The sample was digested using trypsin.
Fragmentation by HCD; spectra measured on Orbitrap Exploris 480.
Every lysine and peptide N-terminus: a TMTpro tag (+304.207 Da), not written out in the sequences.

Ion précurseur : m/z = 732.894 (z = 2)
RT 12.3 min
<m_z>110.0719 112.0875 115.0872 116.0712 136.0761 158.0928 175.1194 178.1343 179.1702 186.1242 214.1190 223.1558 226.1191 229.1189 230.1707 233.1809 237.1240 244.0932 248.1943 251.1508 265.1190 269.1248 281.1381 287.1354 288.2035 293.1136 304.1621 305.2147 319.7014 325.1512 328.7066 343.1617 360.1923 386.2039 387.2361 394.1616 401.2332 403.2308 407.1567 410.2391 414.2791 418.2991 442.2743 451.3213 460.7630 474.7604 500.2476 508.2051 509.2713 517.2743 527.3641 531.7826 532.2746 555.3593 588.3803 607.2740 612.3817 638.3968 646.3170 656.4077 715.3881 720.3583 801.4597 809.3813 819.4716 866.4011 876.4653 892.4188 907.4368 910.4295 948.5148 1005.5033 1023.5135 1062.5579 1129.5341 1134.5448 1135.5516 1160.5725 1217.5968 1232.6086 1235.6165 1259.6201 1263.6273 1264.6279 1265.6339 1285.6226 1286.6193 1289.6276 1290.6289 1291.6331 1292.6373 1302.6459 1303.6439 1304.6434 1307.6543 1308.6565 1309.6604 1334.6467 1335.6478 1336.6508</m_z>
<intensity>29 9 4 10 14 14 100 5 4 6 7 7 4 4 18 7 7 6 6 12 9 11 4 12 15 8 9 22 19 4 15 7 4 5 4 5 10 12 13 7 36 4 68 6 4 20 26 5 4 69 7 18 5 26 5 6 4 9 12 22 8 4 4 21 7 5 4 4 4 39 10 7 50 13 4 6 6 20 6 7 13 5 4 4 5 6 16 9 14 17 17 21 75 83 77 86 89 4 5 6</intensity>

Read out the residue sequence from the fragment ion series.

Precursor record: m/z 732.894 | charge 2+ | neutral mass 1463.773 Da.

The y-ion series, read from the C-terminus, with a start of 19.018 (water plus a proton):
y1 175.1194: +156.1016 = R
y2 304.1621: +129.0427 = E
y3 403.2308: +99.0687 = V
y4 517.2743: +114.0435 = N
y5 646.3170: +129.0427 = E
y6 809.3813: +163.0643 = Y
y7 910.4295: +101.0482 = T
y8 1023.5135: +113.0840 = L/I
Mass difference, last y ion to MH+: 441.27 = H with the terminal +304.21

Reading the b ions from the N-terminus, with a proton (1.007) as the start:
b1 442.2743: +441.2670 = H with the terminal +304.21
b2 555.3593: +113.0850 = L/I
b3 656.4077: +101.0484 = T
b4 819.4716: +163.0639 = Y
b5 948.5148: +129.0432 = E
b6 1062.5579: +114.0431 = N
Remaining mass between the last b ion and MH+ - H2O: 384.21 = residues left unassigned

The peptide comes out as HLTYENVER, calculated mass 1463.769 Da. These steps cannot tell L from I.

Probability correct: 99%
Assigned peaks: 110.0719 [immonium H]; 112.0875 [immonium R-NH3]; 136.0761 [immonium Y]; 158.0928 [y1-NH3]; 175.1194 [y1]; 186.1242 [int(NV-CO)]; 214.1190 [int(NV)]; 229.1189 [int(VE)]; 237.1240 [int(TY-CO)]; 244.0932 [int(EN)]; 265.1190 [int(TY)]; 287.1354 [y2-NH3]; 293.1136 [int(YE)]; 304.1621 [y2]; 305.2147 [tag ion]; 325.1512 [int(ENV-H2O)]; 343.1617 [int(ENV)]; 386.2039 [y3-NH3]; 394.1616 [int(TYE)]; 401.2332 [b4-H2O^2]; 403.2308 [y3]; 407.1567 [int(YEN)]; 410.2391 [b4^2]; 414.2791 [a1]; 442.2743 [b1]; 474.7604 [b5^2]; 500.2476 [y4-NH3]; 508.2051 [int(TYEN)]; 517.2743 [y4]; 527.3641 [a2]; 531.7826 [b6^2]; 555.3593 [b2]; 638.3968 [b3-H2O]; 646.3170 [y5]; 656.4077 [b3]; 801.4597 [b4-H2O]; 809.3813 [y6]; 819.4716 [b4]; 892.4188 [y7-H2O]; 910.4295 [y7]; 948.5148 [b5]; 1005.5033 [y8-H2O]; 1023.5135 [y8]; 1062.5579 [b6]